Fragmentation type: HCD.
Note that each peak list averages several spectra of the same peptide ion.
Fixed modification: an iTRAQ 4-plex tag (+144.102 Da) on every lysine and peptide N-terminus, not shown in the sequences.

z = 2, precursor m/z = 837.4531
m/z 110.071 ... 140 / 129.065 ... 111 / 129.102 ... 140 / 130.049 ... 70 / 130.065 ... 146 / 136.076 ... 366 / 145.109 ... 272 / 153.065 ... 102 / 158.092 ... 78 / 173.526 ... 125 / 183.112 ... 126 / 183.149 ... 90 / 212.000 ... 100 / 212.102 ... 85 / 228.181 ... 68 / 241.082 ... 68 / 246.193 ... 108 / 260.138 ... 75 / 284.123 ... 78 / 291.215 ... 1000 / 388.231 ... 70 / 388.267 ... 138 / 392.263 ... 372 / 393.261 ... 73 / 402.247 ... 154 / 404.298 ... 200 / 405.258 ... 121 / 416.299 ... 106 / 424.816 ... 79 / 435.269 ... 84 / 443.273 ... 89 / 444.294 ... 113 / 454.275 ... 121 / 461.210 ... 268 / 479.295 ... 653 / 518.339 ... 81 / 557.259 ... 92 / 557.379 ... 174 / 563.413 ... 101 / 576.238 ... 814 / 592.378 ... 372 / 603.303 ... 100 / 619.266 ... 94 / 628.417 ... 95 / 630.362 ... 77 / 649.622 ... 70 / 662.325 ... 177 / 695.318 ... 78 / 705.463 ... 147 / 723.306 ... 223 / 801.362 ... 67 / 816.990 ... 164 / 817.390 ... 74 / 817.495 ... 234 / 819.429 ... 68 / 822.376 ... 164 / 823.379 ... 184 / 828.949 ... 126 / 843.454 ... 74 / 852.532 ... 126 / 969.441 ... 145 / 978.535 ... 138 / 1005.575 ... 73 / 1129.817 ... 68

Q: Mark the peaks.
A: 145.109 (tag ion) | 291.215 (y1) | 392.263 (y2) | 393.261 (y2 isotope) | 461.210 (b3) | 479.295 (y3) | 576.238 (b4) | 592.378 (y4) | 695.318 (a5) | 705.463 (y5) | 723.306 (b5) | 822.376 (b6) | 852.532 (y6) | 969.441 (b7)

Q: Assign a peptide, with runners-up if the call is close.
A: NSDDFVFLLSTK [0.99]

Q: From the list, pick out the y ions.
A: y1, y2, y3, y4, y5 and y6.

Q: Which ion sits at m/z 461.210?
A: m/z 461.210 represents b3, namely the first 3 residues (NSD), charge 1+.